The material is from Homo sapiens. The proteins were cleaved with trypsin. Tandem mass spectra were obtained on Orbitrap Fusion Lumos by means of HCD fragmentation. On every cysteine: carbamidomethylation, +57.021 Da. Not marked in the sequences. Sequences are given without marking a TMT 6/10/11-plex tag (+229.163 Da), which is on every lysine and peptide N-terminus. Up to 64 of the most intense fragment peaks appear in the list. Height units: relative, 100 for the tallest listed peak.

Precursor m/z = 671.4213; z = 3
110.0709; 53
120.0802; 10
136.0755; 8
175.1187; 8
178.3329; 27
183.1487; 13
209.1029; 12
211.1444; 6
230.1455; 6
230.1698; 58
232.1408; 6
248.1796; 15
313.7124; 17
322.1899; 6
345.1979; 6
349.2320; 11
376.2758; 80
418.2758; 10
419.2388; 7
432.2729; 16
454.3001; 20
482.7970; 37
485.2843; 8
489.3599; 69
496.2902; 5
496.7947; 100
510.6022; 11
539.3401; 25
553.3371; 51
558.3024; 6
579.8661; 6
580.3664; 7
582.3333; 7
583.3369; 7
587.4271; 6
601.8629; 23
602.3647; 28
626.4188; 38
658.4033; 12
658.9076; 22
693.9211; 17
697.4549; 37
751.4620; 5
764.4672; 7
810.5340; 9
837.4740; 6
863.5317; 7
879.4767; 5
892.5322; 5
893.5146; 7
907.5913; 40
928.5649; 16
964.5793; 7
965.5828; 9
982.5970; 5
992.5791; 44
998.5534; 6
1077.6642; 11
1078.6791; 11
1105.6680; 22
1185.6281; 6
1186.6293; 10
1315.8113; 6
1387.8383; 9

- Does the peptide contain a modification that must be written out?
  Modifications to report: none.

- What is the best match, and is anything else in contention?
  KFEEIPIAHIK 99%

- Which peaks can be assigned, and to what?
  [(376.2758, "y(1)"), (489.3599, "y(2)"), (626.4188, "y(3)"), (313.7124, "y(3)²⁺"), (697.4549, "y(4)"), (349.2320, "y(4)²⁺"), (810.5340, "y(5)"), (907.5913, "y(6)"), (454.3001, "y(6)²⁺"), (587.4271, "b(1)"), (863.5317, "b(3)"), (432.2729, "b(3)²⁺"), (992.5791, "b(4)"), (496.7947, "b(4)²⁺"), (1105.6680, "b(5)"), (553.3371, "b(5)²⁺"), (601.8629, "b(6)²⁺"), (1315.8113, "b(7)"), (658.4033, "b(7)²⁺"), (693.9211, "b(8)²⁺"), (1077.6642, "a(5)"), (183.1487, "IP-CO internal"), (209.1029, "AH internal"), (211.1444, "IP internal"), (322.1899, "IAH internal"), (419.2388, "PIAH internal"), (110.0709, "imm(H)"), (120.0802, "imm(F)"), (230.1698, "intact tag"), (602.3647, "b(6)²⁺ isotope")]

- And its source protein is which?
  Small ribosomal subunit protein uS11m (MRPS11, P82912), residues 79 to 89.

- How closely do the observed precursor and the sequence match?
  The mass error is -0.9 ppm, as the calculated m/z is 671.4219.

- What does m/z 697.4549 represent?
  Ion y(4) is the peak at m/z 697.4549: the last 4 residues (AHIK), charge 1+.